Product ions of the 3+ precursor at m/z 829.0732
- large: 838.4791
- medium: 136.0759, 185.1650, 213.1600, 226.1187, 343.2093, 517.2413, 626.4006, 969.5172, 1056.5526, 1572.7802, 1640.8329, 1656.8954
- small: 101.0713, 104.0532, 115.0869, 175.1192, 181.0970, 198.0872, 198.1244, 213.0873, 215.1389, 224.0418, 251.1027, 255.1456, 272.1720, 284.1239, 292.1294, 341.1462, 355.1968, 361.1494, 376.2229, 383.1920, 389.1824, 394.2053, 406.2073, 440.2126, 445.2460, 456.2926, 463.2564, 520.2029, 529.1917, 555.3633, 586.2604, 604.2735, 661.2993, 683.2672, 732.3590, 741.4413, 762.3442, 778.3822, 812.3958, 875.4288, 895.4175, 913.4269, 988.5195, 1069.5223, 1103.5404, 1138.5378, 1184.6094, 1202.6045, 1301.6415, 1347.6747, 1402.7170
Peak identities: 175.1192 = y(1), 272.1720 = y(2), 343.2093 = y(3), 456.2926 = y(4), 555.3633 = y(5), 626.4006 = y(6), 838.4791 = y(8), 969.5172 = y(9), 1056.5526 = y(10), 1184.6094 = y(11), 1347.6747 = y(12), 1572.7802 = y(14), 213.1600 = b(2), 376.2229 = b(3), 463.2564 = b(4), 913.4269 = b(8), 1138.5378 = b(10), 255.1456 = y(2)-NH3, 778.3822 = y(14)-NH3 2+, 445.2460 = b(4)-H2O, 895.4175 = b(8)-H2O, 185.1650 = a(2), 198.1244 = PQ-CO internal, 213.0873 = PD internal, 226.1187 = PQ internal, 251.1027 = YS internal, 284.1239 = PDA internal, 292.1294 = QY internal, 383.1920 = PDAV internal, 389.1824 = PQY internal, 517.2413 = PQYQ internal, 529.1917 = YSYD internal, 604.2735 = PQYQS internal, 101.0713 = Q immonium, 104.0532 = M immonium, 136.0759 = Y immonium
Proposed peptides:
* LVYSYDATPQYQSMPDAVIAPR [99%]
Chemical formula: C112H169N27O35S
Precursor mass error: -0.7 ppm
Intensity explained: 76%
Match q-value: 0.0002
Species: Bacillus subtilis

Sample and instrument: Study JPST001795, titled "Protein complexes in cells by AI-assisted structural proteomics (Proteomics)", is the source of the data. Biological source: Bacillus subtilis subsp. subtilis str. 168. Sample conditions: strain: 168. The proteins had been digested by trypsin. Data acquired on Q Exactive.